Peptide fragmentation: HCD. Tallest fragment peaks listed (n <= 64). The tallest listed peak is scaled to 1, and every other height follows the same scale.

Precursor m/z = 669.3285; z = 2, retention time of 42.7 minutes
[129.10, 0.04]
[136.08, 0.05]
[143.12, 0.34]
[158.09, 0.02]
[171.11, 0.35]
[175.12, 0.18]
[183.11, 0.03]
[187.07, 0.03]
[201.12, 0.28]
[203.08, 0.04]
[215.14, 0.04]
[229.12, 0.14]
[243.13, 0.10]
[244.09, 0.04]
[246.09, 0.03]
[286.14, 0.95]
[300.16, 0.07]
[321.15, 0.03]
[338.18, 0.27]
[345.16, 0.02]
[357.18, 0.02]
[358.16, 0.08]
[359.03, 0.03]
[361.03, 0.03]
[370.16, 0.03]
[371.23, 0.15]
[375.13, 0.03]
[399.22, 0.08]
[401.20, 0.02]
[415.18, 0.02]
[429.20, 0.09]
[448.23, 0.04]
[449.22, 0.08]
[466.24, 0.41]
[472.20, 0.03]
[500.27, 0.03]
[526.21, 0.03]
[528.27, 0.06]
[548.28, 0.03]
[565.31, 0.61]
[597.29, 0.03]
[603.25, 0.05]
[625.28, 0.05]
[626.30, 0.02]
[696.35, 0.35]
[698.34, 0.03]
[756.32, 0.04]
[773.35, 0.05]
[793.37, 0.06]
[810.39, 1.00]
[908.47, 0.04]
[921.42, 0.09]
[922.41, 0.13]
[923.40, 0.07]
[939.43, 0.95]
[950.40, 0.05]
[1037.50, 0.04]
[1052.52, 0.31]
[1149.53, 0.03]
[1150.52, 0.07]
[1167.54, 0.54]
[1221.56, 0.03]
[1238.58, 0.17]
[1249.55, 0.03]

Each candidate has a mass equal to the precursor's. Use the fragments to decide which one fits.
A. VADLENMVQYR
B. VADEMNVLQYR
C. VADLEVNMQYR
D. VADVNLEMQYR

Option A: VADLENMVQYR. Matching the b and y ions to the spectrum gives 15 for A, 9 for B, 13 for C and 9 for D.

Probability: 99%
Assigned peaks: 175.12: y1+; 338.18: y2+; 466.24: y3+; 565.31: y4+; 696.35: y5+; 810.39: y6+; 939.43: y7+; 1052.52: y8+; 1167.54: y9+; 1238.58: y10+; 171.11: b2+; 286.14: b3+; 399.22: b4+; 528.27: b5+; 773.35: b7+; 158.09: y1-NH3+; 321.15: y2-NH3+; 448.23: y3-H2O+; 449.22: y3-NH3+; 548.28: y4-NH3+; 793.37: y6-NH3+; 921.42: y7-H2O+; 922.41: y7-NH3+; 1149.53: y9-H2O+; 1150.52: y9-NH3+; 1221.56: y10-NH3+; 625.28: b6-NH3+; 756.32: b7-NH3+; 143.12: a2+; 371.23: a4+; 500.27: a5+; 187.07: AD internal; 201.12: DL-CO internal; 215.14: LE-CO internal; 229.12: DL internal; 243.13: LE internal; 244.09: EN internal; 246.09: NM internal; 300.16: ADL internal; 345.16: NMV internal; 357.18: LEN internal; 358.16: DLE internal; 375.13: ENM internal; 429.20: ADLE internal; 472.20: DLEN internal; 136.08: imm Y